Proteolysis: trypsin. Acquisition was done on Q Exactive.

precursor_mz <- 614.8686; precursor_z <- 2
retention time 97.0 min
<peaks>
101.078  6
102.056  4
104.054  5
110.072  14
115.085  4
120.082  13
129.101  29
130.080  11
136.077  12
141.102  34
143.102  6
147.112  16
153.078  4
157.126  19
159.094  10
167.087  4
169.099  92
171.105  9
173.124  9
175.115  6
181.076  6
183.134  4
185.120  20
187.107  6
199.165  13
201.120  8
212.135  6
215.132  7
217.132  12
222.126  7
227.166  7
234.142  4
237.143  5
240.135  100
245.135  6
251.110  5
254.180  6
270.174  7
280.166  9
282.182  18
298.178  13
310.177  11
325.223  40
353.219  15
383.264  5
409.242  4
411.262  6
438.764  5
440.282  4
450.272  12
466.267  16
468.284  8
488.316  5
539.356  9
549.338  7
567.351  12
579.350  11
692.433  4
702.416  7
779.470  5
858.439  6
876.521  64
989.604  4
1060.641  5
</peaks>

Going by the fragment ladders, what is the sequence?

The precursor ion at m/z 614.8686 carries charge 2+, so its neutral mass is 1227.723 Da.

In the y series, reading runs from the C-terminus and begins at water plus a proton (19.018):
y1 147.112: +128.094 = K
y2 310.177: +163.065 = Y
y3 409.242: +99.065 = V
y4 466.267: +57.025 = G
y5 579.350: +113.083 = L/I
y6 692.433: +113.083 = L/I
y7 779.470: +87.037 = S
y8 876.521: +97.051 = P
y9 989.604: +113.083 = L/I
y10 1060.641: +71.037 = A
MH+ minus the last y ion: 168.09 = a gap that could be A + P

b ions in order from the N-terminus, measured from a proton (1.007):
b2 169.099: +168.092 = a gap that could be A + P
b3 240.135: +71.036 = A
b4 353.219: +113.084 = L/I
b5 450.272: +97.053 = P

So far the sequence reads {168.092}ALPSLLGVYK, with masses in place of the unread parts. I and L are not distinguished.

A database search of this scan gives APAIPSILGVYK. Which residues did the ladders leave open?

168.092 Da is AP, whose residues add up to 168.090.
Whole peptide: calculated 1227.723 Da, measured 1227.723.

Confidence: high, 99%
Fragment assignments: 136.077 Imm-Y, 141.102 a2, 147.112 y1, 169.099 b2, 222.126 b3-H2O, 240.135 b3, 280.166 int. IPS-H2O, 282.182 int. PAI, 298.178 int. IPS, 310.177 y2, 325.223 a4, 353.219 b4, 383.264 int. ILGV, 409.242 y3, 411.262 int. IPSI, 438.764 y8(2+), 450.272 b5, 466.267 y4, 468.284 int. PSILG, 567.351 int. PSILGV, 579.350 y5, 692.433 y6, 779.470 y7, 876.521 y8, 989.604 y9, 1060.641 y10